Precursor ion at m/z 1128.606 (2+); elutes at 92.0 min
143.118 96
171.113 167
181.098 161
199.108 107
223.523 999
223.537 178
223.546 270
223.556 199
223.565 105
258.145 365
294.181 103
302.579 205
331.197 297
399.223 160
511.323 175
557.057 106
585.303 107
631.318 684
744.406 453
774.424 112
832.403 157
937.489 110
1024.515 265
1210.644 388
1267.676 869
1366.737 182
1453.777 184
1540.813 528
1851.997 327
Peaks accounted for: y3 +SPK = 331.20; y5 +HY = 631.32; y6 +I = 744.41; y11 = 1210.64; y12 +G = 1267.68; y13 +V = 1366.74; y14 +S = 1453.78; y15 +S = 1540.81; y18 +PTI = 1852.00; b2 +GL = 171.11; b3 +S = 258.15; b6-H2O = 585.30; a2 = 143.12; PT-H2O internal = 181.10; PT internal = 199.11; PTIS internal = 399.22
Assignment: GLSFPTISSVGPNAAIIHYSPK
Probability correct: 99%
Lower-ranked matches: none
PTMs: none
Formula: C104H162N26O30
Calculated mass: 2255.1950 Da
Intensity explained: 63%
Bond coverage: 11 of 21
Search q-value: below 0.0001
Measured neutral mass: 2255.197 Da
Stretches of unproven order: G1-L2, P5-I7, P12-I16, H18-Y19, S20-K22

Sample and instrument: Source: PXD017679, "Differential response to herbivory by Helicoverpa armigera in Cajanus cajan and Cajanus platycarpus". Sample source (organism): Cajanus cajan. Sample details: material: leaf. Digested with trypsin. MS instrument: Q Exactive HF.